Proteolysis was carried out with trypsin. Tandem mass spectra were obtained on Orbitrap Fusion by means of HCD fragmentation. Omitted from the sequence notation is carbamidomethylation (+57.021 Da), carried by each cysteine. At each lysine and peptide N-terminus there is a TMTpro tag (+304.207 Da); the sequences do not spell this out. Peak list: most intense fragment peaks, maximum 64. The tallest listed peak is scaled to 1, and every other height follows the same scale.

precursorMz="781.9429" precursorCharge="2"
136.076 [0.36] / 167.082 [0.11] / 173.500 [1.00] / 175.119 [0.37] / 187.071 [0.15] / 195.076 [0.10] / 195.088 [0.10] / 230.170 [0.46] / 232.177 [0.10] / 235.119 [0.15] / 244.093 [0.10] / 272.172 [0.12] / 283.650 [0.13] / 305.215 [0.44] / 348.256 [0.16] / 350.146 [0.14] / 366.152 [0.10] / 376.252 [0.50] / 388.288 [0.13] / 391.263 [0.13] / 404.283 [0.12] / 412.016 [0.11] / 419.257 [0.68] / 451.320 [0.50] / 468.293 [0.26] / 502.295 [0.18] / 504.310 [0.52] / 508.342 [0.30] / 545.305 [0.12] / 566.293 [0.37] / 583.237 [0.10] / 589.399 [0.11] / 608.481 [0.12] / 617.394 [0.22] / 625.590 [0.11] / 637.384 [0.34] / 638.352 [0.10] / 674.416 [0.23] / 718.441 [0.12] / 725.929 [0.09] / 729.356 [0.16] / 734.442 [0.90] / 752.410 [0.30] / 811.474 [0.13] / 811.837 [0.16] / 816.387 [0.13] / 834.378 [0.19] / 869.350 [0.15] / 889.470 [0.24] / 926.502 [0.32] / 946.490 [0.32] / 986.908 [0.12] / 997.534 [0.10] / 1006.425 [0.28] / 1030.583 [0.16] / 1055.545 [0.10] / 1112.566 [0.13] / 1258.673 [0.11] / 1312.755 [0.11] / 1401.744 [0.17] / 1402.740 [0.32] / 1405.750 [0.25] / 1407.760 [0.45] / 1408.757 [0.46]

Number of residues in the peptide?
Length: 9 residues.

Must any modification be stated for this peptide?
None.

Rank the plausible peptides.
AQLGHDEGK
Confidence: 99%

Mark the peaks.
tag ion = 305.215, a(1) = 348.256, b(1) = 376.252, y(1) = 451.320, b(2) = 504.310, y(2) = 508.342, a(3) = 589.399, b(3) = 617.394, y(3) = 637.384, b(4) = 674.416, y(4) = 752.410, b(5) = 811.474, y(5) = 889.470, b(6) = 926.502, y(6) = 946.490, b(7) = 1055.545, b(8) = 1112.566

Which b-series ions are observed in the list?
b1, b2, b3, b4, b5, b6, b7 and b8.

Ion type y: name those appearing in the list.
y1, y2, y3, y4, y5 and y6.

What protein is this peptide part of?
Histidine--tRNA ligase, cytoplasmic (Hars1, Q4QQV4), residues 43 to 51 (shared; other genes: 1).

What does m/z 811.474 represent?
The peak at m/z 811.474 is the ion b(5), which here means the first 5 residues (AQLGH), charge 1+.